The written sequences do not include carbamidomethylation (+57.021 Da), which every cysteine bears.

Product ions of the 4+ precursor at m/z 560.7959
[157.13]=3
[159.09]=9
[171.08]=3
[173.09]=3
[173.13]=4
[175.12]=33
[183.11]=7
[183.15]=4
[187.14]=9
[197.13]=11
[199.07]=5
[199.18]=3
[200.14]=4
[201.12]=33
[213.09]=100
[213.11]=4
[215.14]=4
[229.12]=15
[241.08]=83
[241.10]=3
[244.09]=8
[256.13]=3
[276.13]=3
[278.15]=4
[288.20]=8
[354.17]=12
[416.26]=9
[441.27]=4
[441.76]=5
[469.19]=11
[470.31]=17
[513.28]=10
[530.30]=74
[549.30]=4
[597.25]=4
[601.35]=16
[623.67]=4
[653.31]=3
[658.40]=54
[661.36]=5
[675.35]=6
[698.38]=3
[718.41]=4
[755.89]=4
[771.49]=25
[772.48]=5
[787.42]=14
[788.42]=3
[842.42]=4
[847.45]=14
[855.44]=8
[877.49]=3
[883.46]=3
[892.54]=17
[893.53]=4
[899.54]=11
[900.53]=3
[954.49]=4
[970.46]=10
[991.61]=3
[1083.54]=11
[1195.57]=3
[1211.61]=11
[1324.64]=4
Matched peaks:
  241.08 b2-H2O
  530.30 y4
  658.40 y5
  201.12 internal LD-CO
  175.12 y1
  771.49 y6
  229.12 internal LD
  354.17 b3-H2O
  899.54 y7
  469.19 b4-H2O
  513.28 y4-NH3
  416.26 y3
  244.09 internal DQ
  288.20 y2
  661.36 y16+++
  441.76 y7-NH3++
  597.25 b5-H2O
  623.67 y15+++
  877.49 y14++
Plausible peptides:
- (+42.01)-SELDQLRQEAEQLKNQIR 0.99
Modified residues: acetylation on the N-terminus | Elemental formula: C93H158N30O34 | Monoisotopic mass: 2239.1557 Da | Intensity explained: 52% | Cleavages seen: 10 of 17 | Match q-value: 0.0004 | From protein: Guanine nucleotide-binding protein G(I)/G(S)/G(T) subunit beta-1 (Gnb1, P62874) | Precursor neutral mass: 2239.154 Da

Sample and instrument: The sample material stems from Mus musculus. Sample conditions: material: whole brain lysate immunoprecipitate; treatment: anti-Gαo IP, GDP; dose: 100 µM nucleotide; extract: gel plug in-gel tryptic digest. The proteins had been digested by trypsin. Instrument | Q Exactive Plus.